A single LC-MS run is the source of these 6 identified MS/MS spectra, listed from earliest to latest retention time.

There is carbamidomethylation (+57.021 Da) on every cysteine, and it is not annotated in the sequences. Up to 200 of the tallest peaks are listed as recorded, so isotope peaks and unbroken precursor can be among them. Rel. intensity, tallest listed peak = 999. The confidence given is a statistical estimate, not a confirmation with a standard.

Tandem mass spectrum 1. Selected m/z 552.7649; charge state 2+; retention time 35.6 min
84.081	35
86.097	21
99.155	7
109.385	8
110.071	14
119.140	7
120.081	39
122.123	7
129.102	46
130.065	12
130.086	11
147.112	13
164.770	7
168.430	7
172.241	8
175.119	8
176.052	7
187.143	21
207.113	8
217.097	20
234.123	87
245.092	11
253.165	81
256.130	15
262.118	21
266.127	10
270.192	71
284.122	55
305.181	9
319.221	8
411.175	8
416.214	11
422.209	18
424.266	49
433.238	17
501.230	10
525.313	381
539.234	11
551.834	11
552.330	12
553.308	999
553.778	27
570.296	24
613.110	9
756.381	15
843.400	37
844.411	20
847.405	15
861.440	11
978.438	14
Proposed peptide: NFSWHQTGK 99%
Mass error: +0.4 ppm
Matched intensity: 18%
Annotated peaks: imm K-NH3 = 84.08, imm H = 110.07, imm F = 120.08, y1-H2O+ = 129.10, y1-NH3+ = 130.09, y1+ = 147.11, a2+ = 234.12, b2-NH3+ = 245.09, b2+ = 262.12, y3+ = 305.18, internal-SWH = 411.18, y4-NH3+ = 416.21, y7++ = 422.21, y4+ = 433.24, internal-SWHQ = 539.23, y5+ = 570.30, y6+ = 756.38, y7+ = 843.40

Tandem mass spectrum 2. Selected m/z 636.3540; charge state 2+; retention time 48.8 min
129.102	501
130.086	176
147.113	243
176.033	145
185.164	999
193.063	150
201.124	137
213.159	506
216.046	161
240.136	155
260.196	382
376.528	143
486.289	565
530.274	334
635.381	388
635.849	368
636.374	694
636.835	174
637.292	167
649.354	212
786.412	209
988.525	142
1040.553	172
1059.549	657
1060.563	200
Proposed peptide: VIATTHYPELK 99%
Mass error: +1.0 ppm
Matched intensity: 60%
Annotated peaks: y1-H2O+ = 129.10, y1-NH3+ = 130.09, y1+ = 147.11, a2+ = 185.16, b2+ = 213.16, y2+ = 260.20, b5+ = 486.29, y9++ = 530.27, y5+ = 649.35, b7+ = 786.41, y9+ = 1059.55

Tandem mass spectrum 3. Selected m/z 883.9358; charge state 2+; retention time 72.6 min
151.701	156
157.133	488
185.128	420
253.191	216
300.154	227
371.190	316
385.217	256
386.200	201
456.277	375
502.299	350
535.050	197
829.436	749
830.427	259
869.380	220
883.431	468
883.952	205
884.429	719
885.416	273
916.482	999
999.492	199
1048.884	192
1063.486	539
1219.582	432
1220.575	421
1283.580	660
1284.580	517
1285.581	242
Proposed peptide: ALEGLGYM(ox)SPTEVQQK 90%
Mass error: +0.8 ppm
Matched intensity: 58%
Annotated peaks: a2+ = 157.13, b2+ = 185.13, internal-LEG = 300.15, b4+ = 371.19, y3-H2O+ = 385.22, y3-NH3+ = 386.20, y4+ = 502.30, y7+ = 829.44, y8+ = 916.48, y9+ = 1063.49, y11+ = 1283.58, y11+ iso1 = 1284.58, y11+ iso2 = 1285.58

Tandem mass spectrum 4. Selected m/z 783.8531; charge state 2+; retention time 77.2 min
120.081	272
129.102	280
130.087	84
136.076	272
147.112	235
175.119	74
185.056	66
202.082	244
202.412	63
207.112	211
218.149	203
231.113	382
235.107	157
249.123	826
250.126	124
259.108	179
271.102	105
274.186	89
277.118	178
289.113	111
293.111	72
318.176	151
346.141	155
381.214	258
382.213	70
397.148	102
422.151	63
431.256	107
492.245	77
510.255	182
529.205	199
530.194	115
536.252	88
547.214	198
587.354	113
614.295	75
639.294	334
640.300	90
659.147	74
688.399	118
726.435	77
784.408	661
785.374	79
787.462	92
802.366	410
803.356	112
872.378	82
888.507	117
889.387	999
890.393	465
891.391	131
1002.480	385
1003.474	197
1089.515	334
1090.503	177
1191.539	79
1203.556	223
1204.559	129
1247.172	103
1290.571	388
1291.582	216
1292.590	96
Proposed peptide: EFSNSLSYEEYAK 99%
Mass error: +2.0 ppm
Matched intensity: 72%
Annotated peaks: imm F = 120.08, y1-H2O+ = 129.10, y1-NH3+ = 130.09, imm Y = 136.08, y1+ = 147.11, internal-SN = 202.08, internal-FS-CO = 207.11, y2+ = 218.15, internal-FS = 235.11, a2+ = 249.12, a2+ iso1 = 250.13, b2-H2O+ = 259.11, internal-SNS-H2O = 271.10, b2+ = 277.12, internal-SNS = 289.11, internal-YE = 293.11, b3-H2O+ = 346.14, y3+ = 381.21, y3+ iso1 = 382.21, y4-H2O+ = 492.25, y4+ = 510.26, y9-H2O++ = 536.25, b5-H2O+ = 547.21, y5+ = 639.29, y5+ iso1 = 640.30, y6+ = 802.37, y7-NH3+ = 872.38, y7+ = 889.39, y7+ iso1 = 890.39, y7+ iso2 = 891.39, y8+ = 1002.48, y9+ = 1089.52, y10+ = 1203.56, y10+ iso1 = 1204.56, y11+ = 1290.57, y11+ iso1 = 1291.58, y11+ iso2 = 1292.59

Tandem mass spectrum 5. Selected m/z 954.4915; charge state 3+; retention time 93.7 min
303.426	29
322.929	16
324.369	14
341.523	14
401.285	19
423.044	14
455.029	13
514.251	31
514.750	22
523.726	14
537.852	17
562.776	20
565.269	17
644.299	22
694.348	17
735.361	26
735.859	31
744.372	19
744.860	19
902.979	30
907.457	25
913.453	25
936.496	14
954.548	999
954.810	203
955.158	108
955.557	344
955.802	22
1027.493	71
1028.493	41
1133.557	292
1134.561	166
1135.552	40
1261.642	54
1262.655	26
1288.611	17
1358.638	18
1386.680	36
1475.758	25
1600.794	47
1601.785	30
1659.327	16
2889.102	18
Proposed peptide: LGVRGDWENPYVTLKPEYEAQQIR 90%
Mass error: +0.7 ppm
Matched intensity: 33%
Annotated peaks: b9++ = 514.25, b9++ iso1 = 514.75, b10++ = 562.78, b11++ = 644.30, b13-H2O++ = 735.36, b13-NH3++ = 735.86, b13++ = 744.37, y7+ = 907.46, b8+ = 913.45, b9+ = 1027.49, b9+ iso1 = 1028.49, y9+ = 1133.56, y9+ iso1 = 1134.56, y10+ = 1261.64, y10+ iso1 = 1262.66, b12+ = 1386.68, y12+ = 1475.76, b14+ = 1600.79, b14+ iso1 = 1601.79

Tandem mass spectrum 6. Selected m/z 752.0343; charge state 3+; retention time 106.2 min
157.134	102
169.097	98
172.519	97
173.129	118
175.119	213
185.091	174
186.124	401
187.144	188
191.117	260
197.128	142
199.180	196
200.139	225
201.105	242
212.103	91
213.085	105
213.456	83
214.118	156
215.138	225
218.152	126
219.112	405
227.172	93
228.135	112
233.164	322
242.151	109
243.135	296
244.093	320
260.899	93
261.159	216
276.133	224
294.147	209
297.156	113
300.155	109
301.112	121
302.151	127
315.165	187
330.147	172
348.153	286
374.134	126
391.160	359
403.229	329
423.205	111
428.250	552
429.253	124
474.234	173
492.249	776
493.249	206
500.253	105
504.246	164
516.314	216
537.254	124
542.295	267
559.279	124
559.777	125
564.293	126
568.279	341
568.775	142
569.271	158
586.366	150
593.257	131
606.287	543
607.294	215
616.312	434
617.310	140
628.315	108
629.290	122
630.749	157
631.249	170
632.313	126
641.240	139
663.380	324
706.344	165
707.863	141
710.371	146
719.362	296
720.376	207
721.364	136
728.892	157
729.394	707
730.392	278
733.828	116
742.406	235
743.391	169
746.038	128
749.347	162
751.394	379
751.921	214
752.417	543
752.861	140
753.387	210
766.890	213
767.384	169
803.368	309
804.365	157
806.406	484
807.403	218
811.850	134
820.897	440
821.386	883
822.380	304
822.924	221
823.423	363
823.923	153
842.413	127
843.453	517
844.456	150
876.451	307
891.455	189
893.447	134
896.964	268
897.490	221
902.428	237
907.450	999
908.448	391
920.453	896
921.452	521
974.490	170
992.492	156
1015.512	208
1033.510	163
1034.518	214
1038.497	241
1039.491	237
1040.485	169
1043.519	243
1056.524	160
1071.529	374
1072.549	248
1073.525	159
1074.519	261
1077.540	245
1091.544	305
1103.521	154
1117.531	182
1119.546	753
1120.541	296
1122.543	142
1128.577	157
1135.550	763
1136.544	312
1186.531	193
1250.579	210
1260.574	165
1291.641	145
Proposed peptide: GKEIGMIFQDPMTSLNPTM(ox)K 99%
Mass error: -1.5 ppm
Matched intensity: 40%
Annotated peaks: b2-NH3+ = 169.10, b2+ = 186.12, b5++ = 243.14, y2+ = 294.15, b3-H2O+ = 297.16, internal-EIG = 300.16, internal-IGM = 302.15, b3+ = 315.17, internal-PMT = 330.15, internal-FQD = 391.16, b4+ = 428.25, b4+ iso1 = 429.25, y4-H2O+ = 474.23, y4+ = 492.25, y4+ iso1 = 493.25, internal-IFQD = 504.25, y5-CH4SO+ = 542.30, y10-H2O++ = 559.28, y10-H2O++ iso1 = 559.78, y10++ = 568.28, y5+ = 606.29, y5+ iso1 = 607.29, b6+ = 616.31, b6+ iso1 = 617.31, y6+ = 719.36, b7+ = 729.39, b7+ iso1 = 730.39, y7-CH4SO+ = 742.41, precursor-H2O+++ = 746.04, y7+ = 806.41, y7+ iso1 = 807.40, y8-CH4SO+ = 843.45, y8-CH4SO+ iso1 = 844.46, b8+ = 876.45, y8+ = 907.45, y8+ iso1 = 908.45, y9-CH4SO+ = 974.49, y9+ = 1038.50, y10-H2O+ = 1117.53, b10+ = 1119.55, b10+ iso1 = 1120.54, y10+ = 1135.55, y10+ iso1 = 1136.54, y11+ = 1250.58

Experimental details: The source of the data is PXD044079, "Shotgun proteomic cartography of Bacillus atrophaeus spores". The sample was sourced from Bacillus atrophaeus ATCC 9372. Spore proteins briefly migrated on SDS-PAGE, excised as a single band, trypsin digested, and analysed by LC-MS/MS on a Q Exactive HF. Conditions of this sample: strain: ATCC 9372; material: spores; extract: SDS-PAGE single band, trypsin digest. Proteolytic enzyme: trypsin. Instrument for these spectra: Q Exactive HF.